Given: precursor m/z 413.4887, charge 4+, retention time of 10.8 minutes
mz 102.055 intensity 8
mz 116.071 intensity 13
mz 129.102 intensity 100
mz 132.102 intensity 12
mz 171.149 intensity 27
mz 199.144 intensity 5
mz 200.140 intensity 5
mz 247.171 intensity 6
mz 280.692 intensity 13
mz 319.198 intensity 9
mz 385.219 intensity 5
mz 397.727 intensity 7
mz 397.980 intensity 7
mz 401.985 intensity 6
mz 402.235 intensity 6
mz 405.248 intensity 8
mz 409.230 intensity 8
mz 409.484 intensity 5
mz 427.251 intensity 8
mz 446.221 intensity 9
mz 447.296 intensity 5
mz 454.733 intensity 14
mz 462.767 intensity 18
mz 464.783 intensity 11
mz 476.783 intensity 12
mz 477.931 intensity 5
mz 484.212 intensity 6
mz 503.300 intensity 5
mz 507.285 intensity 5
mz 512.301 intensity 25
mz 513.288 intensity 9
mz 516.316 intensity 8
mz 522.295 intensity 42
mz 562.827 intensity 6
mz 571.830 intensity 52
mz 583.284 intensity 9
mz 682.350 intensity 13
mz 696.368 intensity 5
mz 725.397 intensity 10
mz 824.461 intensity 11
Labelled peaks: y1 +L at 132.102; y5 at 516.316; b7^2 at 454.733; b13^3 at 507.285; b7-17^2 at 446.221; parent-17^4 at 409.230; imm. E at 102.055; parent-17^4+i at 409.484
Sequence: KRHVEEEVKAKNAL
Match confidence: possible
Observed mass: 1649.926 Da

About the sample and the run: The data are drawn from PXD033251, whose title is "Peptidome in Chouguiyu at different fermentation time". The sample under study is from Siniperca chuatsi. The workflow contained no protease digestion step. Which instrument and fragmentation? Q Exactive HF and HCD.